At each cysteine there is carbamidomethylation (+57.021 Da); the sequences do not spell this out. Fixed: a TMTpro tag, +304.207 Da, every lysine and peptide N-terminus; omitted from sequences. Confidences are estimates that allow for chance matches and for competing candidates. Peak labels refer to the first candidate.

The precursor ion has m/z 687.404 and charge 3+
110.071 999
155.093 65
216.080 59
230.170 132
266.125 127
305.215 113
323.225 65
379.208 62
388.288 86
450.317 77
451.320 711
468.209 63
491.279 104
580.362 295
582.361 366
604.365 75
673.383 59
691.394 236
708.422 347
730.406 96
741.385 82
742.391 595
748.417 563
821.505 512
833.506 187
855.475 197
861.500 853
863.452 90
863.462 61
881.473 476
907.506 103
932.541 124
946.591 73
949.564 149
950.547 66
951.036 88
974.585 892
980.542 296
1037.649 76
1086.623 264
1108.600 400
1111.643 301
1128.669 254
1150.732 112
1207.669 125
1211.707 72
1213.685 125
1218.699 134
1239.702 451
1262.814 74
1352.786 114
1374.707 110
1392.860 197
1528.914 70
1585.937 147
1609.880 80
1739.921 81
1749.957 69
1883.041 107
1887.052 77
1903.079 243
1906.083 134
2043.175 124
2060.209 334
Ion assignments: y1 451.320; y2 580.362; y3 708.422; y4 821.505; y5 949.564; y6 1086.623; b2 491.279; b3 604.365; b4 691.394; b5 748.417; b6 861.500; b7 974.585; b8 1111.643; b9 1239.702; b10 1352.786; b12 1609.880; y5-NH3 932.541; b4-H2O 673.383; b5-H2O 730.406; a6 833.506; a7 946.591; a9 1211.707; precursor 2060.209; internal HQ 266.125; internal LHQ 379.208; H immonium 110.071; intact tag 305.215
Hits: {"GELSGLLHQLQEK": "almost certain"}
Mods: only the fixed ones; Chemical formula: C79[13C]14H156N20[15N]4O27; Theoretical neutral mass: 2059.1923 Da; Backbone bonds with an ion: 11 of 12; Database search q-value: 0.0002; Protein's organism: Rattus norvegicus

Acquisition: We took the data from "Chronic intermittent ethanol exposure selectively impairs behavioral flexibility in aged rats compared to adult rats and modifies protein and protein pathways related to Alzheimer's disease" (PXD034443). Origin (species): Rattus norvegicus. Experimental condition: material: hippocampus; time: young adult (8 weeks old at start); tmt mix: ethanol gavage and water gavage rats; fraction: 9. Protease: trypsin. The spectra were recorded on Q Exactive HF.